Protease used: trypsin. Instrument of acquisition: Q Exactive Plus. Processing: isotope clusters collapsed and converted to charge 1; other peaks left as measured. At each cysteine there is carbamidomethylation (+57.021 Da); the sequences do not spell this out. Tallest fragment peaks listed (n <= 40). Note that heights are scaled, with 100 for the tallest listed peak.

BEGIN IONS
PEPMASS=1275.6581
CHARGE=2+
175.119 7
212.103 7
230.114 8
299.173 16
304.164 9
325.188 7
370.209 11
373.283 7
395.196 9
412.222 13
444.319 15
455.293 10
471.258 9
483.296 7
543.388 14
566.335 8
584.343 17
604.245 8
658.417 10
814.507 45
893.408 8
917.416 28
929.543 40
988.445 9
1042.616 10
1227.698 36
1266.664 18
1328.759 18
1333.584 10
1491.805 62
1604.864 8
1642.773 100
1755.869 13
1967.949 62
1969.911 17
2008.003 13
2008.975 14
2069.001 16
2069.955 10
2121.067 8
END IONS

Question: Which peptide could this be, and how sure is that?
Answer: QTLSLGGCEIYTGQLN(deam)GVDVALLK
Posterior probability: 0.99

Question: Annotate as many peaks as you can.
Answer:
mz,ion
1491.805,y14+
814.507,y8+
929.543,y9+
1227.698,y12+
1328.759,y13+
1266.664,precursor-H2O++
299.173,internal-GQL
444.319,y4+
543.388,y5+
2008.003,y19+
412.222,b4-H2O+
658.417,y6+
1042.616,y10+
230.114,b2+
2121.067,y20+
373.283,y3+
212.103,b2-H2O+
325.188,b3-H2O+

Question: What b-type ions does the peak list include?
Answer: b2.

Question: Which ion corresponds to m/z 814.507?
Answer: m/z 814.507 is due to y8+, that is, the last 8 residues (GVDVALLK), charge 1+.